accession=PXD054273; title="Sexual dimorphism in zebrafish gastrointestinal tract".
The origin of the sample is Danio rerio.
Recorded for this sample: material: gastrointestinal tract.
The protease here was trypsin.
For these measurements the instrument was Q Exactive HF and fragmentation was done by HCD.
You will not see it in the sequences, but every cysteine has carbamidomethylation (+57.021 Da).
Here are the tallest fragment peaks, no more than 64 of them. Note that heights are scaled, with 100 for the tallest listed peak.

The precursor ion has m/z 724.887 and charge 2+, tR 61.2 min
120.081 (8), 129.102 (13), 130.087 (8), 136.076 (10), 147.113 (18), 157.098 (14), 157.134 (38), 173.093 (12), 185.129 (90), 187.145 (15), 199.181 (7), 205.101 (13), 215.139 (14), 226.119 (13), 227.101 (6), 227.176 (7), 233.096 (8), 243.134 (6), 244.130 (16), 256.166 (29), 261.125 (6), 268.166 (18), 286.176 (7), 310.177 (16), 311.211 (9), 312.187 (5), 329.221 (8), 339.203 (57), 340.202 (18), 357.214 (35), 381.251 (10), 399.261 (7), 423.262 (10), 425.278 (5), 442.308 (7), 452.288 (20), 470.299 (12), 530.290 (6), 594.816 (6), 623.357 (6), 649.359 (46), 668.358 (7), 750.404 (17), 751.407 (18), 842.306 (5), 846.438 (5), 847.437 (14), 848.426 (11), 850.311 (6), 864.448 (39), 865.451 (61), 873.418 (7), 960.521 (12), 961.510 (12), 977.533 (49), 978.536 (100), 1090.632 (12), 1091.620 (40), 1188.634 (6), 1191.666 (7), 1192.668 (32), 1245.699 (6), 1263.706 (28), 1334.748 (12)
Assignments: 147.113 (y1 +K) | 530.290 (y8++) | 1188.634 (y9 +E) | 594.816 (y9++) | 668.358 (y10++ +F) | 129.102 (y1-H2O) | 130.087 (y1-NH3) | 244.130 (y2-H2O) | 120.081 (imm(F))
Proposed sequence: LFEHIRPFFDK
Match probability: 90%
Bonds covered: 4 of 10; Source protein: Exocyst complex component 3-like protein 2 isoform X1 (exoc3l2b, A0A8M9Q5H9); Location: 688-698; Organism: Danio rerio; Observed mass: 1447.759 Da
Probably co-isolated: IAATILNTPELYK (2+), giving 185.129 (b2) | 256.166 (b3) | 310.177 (y2) | 357.214 (b4) | 423.262 (y3) | 470.299 (b5) | 649.359 (y5) | 864.448 (y7) | 977.533 (y8) | 1191.666 (y10)